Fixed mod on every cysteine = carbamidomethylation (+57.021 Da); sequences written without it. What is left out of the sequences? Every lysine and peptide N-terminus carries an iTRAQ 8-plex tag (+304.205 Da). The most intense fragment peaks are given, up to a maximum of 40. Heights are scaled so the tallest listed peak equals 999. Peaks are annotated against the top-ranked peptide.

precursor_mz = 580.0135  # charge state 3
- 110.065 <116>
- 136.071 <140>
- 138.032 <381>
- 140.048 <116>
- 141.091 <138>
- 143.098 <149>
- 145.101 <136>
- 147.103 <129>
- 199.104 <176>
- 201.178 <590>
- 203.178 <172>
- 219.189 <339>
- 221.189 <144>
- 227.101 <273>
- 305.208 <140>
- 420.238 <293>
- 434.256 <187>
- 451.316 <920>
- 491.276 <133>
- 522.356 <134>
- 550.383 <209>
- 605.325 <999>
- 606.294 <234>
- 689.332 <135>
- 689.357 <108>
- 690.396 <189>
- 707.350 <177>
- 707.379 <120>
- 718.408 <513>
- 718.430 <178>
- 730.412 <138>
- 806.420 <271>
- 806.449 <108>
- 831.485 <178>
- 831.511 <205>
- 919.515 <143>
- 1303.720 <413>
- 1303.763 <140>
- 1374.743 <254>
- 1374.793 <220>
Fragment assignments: 451.316 (y1 +K) | 550.383 (y2 +V) | 420.238 (b1 +D) | 491.276 (b2 +A) | 718.408 (b4 +NL) | 831.485 (b5 +L)
Best candidate: DANLLVEEVK
P(correct): 0.99
Chemical formula: C63[13C]14H132N18[15N]2O24
Calculated monoisotopic mass: 1737.0134 Da
Mass error: +3.0 ppm
Explained intensity: 23%
Bonds covered: 6 of 9
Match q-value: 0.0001
Measured neutral mass: 1737.019 Da
Residues the ladder does not order: N3-L4, V6-E8

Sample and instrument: The sample under study is from Arachis hypogaea. Recorded for this sample: run type: fraction series; material: shell; extract: high-pH reversed-phase peptide fraction; itraq channels: mixed treatment conditions. Cleavage enzyme: trypsin. Instrument of acquisition: TripleTOF 5600.